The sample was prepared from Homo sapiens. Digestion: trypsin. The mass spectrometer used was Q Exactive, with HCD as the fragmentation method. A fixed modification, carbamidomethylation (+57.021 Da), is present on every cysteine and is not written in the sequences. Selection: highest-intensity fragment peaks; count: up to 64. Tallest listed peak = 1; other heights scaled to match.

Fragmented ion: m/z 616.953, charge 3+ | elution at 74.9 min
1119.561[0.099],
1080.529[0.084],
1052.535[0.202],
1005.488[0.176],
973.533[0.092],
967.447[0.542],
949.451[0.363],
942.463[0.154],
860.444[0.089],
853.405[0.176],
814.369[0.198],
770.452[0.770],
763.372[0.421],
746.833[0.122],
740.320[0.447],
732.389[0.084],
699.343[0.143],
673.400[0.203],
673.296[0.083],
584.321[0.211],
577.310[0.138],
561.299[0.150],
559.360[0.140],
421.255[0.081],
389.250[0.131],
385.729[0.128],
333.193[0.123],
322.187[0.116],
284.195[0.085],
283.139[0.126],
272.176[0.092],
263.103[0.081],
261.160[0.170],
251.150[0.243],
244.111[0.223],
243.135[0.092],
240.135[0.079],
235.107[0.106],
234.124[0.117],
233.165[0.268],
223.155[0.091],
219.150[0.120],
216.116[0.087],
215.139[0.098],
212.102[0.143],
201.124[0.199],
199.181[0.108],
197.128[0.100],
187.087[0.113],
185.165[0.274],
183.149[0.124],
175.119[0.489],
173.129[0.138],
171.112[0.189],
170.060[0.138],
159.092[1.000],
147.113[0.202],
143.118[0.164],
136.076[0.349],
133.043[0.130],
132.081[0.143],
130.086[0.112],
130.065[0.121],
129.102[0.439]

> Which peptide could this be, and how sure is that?
LGWFDCQKDDYVFR
Estimated confidence: 99%

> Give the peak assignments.
- 133.043: C(cam) immonium
- 136.076: Y immonium
- 143.118: a2
- 159.092: W immonium
- 171.112: b2
- 175.119: y1
- 322.187: y2
- 421.255: y3
- 584.321: y4
- 673.296: y10(2+)
- 699.343: y5
- 746.833: y11(2+)
- 814.369: y6
- 942.463: y7

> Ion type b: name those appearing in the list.
b2.

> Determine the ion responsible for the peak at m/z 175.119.
The peak at m/z 175.119 is y1: the last residue (R), charge 1+.

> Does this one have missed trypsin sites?
No cut occurred after K8, so the count is 1.

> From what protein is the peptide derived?
Exportin-7 (XPO7, Q9UIA9), residues 118 to 131.